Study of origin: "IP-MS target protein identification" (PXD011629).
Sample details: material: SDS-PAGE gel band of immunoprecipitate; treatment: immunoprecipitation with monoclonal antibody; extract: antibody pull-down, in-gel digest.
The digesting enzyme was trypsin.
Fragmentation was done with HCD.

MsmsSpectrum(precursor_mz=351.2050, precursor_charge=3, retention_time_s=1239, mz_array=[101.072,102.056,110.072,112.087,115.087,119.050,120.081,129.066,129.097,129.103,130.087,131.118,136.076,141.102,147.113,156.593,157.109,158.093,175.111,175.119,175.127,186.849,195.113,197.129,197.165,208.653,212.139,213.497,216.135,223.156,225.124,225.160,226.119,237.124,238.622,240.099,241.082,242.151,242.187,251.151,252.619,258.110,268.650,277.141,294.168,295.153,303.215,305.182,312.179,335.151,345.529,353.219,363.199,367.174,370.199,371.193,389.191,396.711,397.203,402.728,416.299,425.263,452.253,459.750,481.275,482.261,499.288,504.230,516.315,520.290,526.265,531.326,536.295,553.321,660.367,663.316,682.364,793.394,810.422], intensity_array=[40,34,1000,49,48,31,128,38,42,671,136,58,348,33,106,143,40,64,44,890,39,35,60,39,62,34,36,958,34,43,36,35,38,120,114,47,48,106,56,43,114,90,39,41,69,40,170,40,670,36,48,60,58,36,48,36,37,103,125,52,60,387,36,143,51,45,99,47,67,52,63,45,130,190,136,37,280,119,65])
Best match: KLQEQIHR
Assignment confidence: 99%
Modified residues: none
Theoretical neutral mass: 1050.5934 Da
Precursor mass error: -0.2 ppm
Backbone bonds with an ion: 6 of 7
Source protein: Zinc finger C3H1 domain-containing protein (ZFC3H1, O60293)
Organism: Homo sapiens
Precursor neutral mass: 1050.593 Da
Residues whose order the peaks leave open: K1-L2
Fragment ions: {"101.072": "imm. Q", "102.056": "imm. E", "110.072": "imm. H", "112.087": "imm. R-NH3", "156.593": "y2 2+", "157.109": "y1-H2O", "158.093": "y1-NH3", "175.119": "y1", "223.156": "internal-IH-CO", "225.160": "b2-NH3", "240.099": "internal-QE-H2O", "242.151": "internal-LQ", "242.187": "b2", "251.151": "internal-IH", "258.110": "internal-QE", "268.650": "y4-NH3 2+", "294.168": "y2-H2O", "295.153": "y2-NH3", "312.179": "y2", "345.529": "prec-NH3 3+", "353.219": "b3-NH3", "371.193": "internal-LQE", "396.711": "y6-H2O 2+", "397.203": "y6-NH3 2+", "425.263": "y3", "481.275": "b4-H2O", "482.261": "b4-NH3", "499.288": "b4", "536.295": "y4-NH3", "553.321": "y4", "682.364": "y5", "793.394": "y6-NH3", "810.422": "y6"}